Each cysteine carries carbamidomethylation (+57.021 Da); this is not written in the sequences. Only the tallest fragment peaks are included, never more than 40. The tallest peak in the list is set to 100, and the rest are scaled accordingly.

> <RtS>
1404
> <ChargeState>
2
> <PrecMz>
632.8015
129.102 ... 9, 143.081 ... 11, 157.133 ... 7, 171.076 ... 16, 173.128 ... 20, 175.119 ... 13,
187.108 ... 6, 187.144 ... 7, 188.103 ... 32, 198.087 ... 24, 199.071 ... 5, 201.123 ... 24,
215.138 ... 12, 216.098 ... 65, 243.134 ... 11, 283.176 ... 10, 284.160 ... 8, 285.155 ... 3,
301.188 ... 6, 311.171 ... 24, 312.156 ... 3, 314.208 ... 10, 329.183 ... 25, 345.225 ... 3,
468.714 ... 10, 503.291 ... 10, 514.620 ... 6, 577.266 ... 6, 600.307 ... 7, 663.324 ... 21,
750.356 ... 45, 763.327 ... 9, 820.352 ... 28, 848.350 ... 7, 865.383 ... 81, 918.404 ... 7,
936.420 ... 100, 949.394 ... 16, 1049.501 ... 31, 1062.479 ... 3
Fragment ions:
y1 175.119
y3 345.225
y5 503.291
y6 663.324
y7 750.356
y8 865.383
y9 936.420
y9^2 468.714
y10 1049.501
b2 216.098
b3 329.183
y8-NH3 848.350
y9-H2O 918.404
b2-H2O 198.087
b2-NH3 199.071
b3-H2O 311.171
b3-NH3 312.156
a2 188.103
a3 301.188
int TL-CO 187.144
int TL 215.138
Best hit: NTLAN(+0.98)SCGTGIR
Probability: 0.99
Also possible: none found
Precursor mass error: +0.6 ppm
Precursor neutral mass: 1263.588 Da

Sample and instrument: Biological source: Homo sapiens. Sample details: tag: HA. Proteins were proteolysed with trypsin. Spectra were acquired by HCD fragmentation.